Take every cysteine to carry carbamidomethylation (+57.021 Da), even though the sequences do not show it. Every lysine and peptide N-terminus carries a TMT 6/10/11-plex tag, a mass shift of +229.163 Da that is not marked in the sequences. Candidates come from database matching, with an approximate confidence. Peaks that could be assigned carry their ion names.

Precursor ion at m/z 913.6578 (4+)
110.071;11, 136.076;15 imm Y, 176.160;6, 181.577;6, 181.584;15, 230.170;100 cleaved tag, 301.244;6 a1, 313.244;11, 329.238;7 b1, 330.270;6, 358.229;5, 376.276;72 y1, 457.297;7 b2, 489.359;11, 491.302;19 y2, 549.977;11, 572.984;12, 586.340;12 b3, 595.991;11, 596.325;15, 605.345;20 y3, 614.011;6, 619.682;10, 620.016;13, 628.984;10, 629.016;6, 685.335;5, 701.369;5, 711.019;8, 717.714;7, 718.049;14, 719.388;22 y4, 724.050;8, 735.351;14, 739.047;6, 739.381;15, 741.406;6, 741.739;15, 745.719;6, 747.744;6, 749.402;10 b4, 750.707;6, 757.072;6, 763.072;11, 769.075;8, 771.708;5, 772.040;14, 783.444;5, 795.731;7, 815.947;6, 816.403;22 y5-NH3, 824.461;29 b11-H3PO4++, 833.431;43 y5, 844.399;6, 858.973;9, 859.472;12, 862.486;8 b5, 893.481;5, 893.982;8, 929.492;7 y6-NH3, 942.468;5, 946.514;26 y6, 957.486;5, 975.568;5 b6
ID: VQEYILYRRNT[Phospho]S[Phospho]S[Phospho]VM[Oxidation]S[Phospho]NVINNNDK
Match confidence: fair
Close rivals: VQEYILY[Phospho]RRNTS[Phospho]S[Phospho]VM[Oxidation]S[Phospho]NVINNNDK (speculative)
Measured neutral mass: 3650.602 Da

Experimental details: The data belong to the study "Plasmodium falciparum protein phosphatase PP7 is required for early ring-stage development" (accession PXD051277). Sample source (organism): Plasmodium falciparum 3D7. Recorded for this sample: strain: 3D7 DiCre PP7-HA:loxP; material: schizonts (saponin-lysed parasite pellet); medium: RPMI 1640 with Albumax II in human erythrocytes; extract: SMOAC phosphopeptide enrichment, basic reversed-phase fractionation; tmt channels: vehicle (DMSO) vs rapamycin-induced PP7 disruption, 5 each; fraction: fraction 4. Cleavage enzyme: trypsin. The fragmentation method was HCD, and the measurements were made on Orbitrap Eclipse.